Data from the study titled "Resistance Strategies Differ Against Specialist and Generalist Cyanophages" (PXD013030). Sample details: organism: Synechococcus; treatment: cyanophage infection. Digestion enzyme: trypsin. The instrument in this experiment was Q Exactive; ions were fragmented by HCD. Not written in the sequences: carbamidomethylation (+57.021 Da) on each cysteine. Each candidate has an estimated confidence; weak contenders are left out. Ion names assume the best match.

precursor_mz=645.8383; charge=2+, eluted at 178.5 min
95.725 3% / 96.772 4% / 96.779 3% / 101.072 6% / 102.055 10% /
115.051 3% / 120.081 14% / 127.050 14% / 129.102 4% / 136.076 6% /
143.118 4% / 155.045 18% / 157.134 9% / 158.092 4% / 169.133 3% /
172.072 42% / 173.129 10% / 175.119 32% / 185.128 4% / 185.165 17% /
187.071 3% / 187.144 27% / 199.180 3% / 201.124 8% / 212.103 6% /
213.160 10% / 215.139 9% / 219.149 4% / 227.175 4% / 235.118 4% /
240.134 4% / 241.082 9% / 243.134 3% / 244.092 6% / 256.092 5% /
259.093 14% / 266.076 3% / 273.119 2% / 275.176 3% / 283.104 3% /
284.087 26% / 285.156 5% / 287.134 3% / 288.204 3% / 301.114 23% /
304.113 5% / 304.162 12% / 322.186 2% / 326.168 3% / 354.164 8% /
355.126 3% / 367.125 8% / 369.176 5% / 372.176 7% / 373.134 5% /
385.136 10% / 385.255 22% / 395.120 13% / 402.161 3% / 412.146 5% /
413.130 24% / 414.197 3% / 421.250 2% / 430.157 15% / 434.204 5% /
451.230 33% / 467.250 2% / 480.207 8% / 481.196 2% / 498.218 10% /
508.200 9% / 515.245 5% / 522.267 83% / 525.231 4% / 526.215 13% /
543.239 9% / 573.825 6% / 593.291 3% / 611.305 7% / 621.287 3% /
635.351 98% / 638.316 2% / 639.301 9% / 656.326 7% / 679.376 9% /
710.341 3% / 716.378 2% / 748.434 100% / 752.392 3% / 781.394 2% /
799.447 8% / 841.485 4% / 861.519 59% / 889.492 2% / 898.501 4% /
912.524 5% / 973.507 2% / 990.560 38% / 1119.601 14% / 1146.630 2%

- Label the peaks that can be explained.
  y1 at 175.119, y2 at 304.162, y3 at 451.230, y4 at 522.267, y5 at 635.351, y6 at 748.434, y7 at 861.519, y8 at 990.560, y9 at 1119.601, b2 at 172.072, b3 at 301.114, b4 at 430.157, b5 at 543.239, b6 at 656.326, y1-NH3 at 158.092, y2-NH3 at 287.134, y3-NH3 at 434.204, b2-NH3 at 155.045, b3-H2O at 283.104, b3-NH3 at 284.087, b4-H2O at 412.146, b4-NH3 at 413.130, b5-H2O at 525.231, b5-NH3 at 526.215, b6-H2O at 638.316, b6-NH3 at 639.301, a3 at 273.119, a4 at 402.161, a5 at 515.245, int. LA-CO at 157.134, int. LA at 185.128, int. LL-CO at 199.180, int. EL-CO at 215.139, int. LL at 227.175, int. EE-H2O at 241.082, int. EL at 243.134, int. NE at 244.092, int. EE at 259.093, int. EEL-H2O at 354.164, int. NEE-H2O at 355.126, int. EEL at 372.176, int. NEE at 373.134, immonium E at 102.055, immonium F at 120.081

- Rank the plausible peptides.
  {"GNEELLLAFER": 0.99}

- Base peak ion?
  The ion at m/z 748.434 is y6, corresponding to the last 6 residues (LLAFER), charge 1+.

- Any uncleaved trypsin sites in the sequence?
  No, none.

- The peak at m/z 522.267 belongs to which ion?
  m/z: 522.267 | Ion: y4 | Description: the last 4 residues (AFER), charge 1+

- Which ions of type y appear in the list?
  y1, y2, y3, y4, y5, y6, y7, y8 and y9.